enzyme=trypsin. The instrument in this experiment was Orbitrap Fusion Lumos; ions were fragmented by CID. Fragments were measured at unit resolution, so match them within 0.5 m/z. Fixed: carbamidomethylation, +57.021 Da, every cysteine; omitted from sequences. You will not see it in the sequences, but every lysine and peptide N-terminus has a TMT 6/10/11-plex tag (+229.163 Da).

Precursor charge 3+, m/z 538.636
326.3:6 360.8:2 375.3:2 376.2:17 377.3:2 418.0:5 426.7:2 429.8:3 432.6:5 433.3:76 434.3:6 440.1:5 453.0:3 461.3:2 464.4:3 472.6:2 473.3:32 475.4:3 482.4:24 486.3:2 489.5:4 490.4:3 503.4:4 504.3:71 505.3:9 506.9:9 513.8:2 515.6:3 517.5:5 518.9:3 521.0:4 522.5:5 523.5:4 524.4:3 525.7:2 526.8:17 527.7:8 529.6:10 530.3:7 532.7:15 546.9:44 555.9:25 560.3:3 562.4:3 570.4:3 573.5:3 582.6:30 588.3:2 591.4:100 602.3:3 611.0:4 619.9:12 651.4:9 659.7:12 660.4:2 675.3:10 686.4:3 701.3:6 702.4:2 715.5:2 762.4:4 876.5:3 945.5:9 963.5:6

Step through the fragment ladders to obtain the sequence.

The precursor ion at m/z 538.636 carries charge 3+, so its neutral mass is 1612.886 Da.

Series: y; read from: C-terminus; start: water plus a proton (19.018):
y1 376.2: +357.2 = K(+229.16)
y2 433.3: +57.1 = G
y3 504.3: +71.0 = A
y4 651.4: +147.1 = F
Step from the final y ion to the whole peptide (MH+): 962.5 = an unassigned stretch

The b series is read from the N-terminus and starts from a proton (1.007):
b ion 562.4: +561.4 = an unassigned stretch
b ion 675.3: +112.9 = L/I
b ion 762.4: +87.1 = S
b ion 876.5: +114.1 = N
b ion 963.5: +87.0 = S

These singly charged ions give only part of the sequence: <gap 561.4>LSNSFAGK. Leu and Ile weigh the same, so both are written L.

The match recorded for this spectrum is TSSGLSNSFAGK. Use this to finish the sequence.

561.4: [TMT6plex]-TSSG, 561.296 by calculation
The peptide's calculated mass is 1612.883 Da.

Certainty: 0.99
Fragment annotation:
ion	m/z
y1	376.2
y1 iso1	377.3
y2	433.3
y2 iso1	434.3
b8-H2O++	473.3
b8++	482.4
y3-H2O	486.3
y3	504.3
y8++	526.8
p-H2O+++	532.7
b9-H2O++	546.9
b4	562.4
b10++	591.4
b11++	619.9
y4	651.4
b5	675.3
b6	762.4
b7	876.5
b8-H2O	945.5
b8	963.5